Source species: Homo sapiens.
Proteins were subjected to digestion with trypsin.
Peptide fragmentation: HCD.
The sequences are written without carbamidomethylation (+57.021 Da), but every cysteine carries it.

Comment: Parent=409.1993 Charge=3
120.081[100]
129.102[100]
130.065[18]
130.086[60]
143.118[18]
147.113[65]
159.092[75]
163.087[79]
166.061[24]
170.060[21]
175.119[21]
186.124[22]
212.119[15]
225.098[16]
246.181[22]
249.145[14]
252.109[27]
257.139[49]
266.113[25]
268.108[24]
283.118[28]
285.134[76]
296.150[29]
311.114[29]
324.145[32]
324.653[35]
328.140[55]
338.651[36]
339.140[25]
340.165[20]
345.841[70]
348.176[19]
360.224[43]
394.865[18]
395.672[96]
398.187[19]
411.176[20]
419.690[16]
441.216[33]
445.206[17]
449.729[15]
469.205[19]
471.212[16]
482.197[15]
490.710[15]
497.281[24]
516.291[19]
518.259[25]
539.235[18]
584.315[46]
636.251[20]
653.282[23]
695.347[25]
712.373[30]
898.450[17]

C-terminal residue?
It is lysine (K).

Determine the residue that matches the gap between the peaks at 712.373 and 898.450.
The distance between the peaks is 186.077, which fits the residue mass of tryptophan (W), 186.079.

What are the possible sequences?
(carb)-FHWQSHNVK
Assignment confidence: confident

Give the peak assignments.
- y1-18, 129.102
- imm F, 120.081
- a1, 163.087
- imm W, 159.092
- y8^3+, 345.841
- y1, 147.113
- y1-17, 130.086
- b2, 328.140
- y5, 584.315
- y3, 360.224
- y7-17^2+, 441.216
- int(HW), 324.145
- y6, 712.373
- int(HW-28), 296.150
- int(HN), 252.109
- y6-17, 695.347
- int(SHN), 339.140
- y8^2+, 518.259
- y4, 497.281
- y2, 246.181
- y6-17^2+, 348.176
- int(HWQS), 539.235
- y7, 898.450
- int(SH), 225.098
- b7^2+, 490.710
- b7-17^2+, 482.197
- y7^2+, 449.729
- y4^2+, 249.145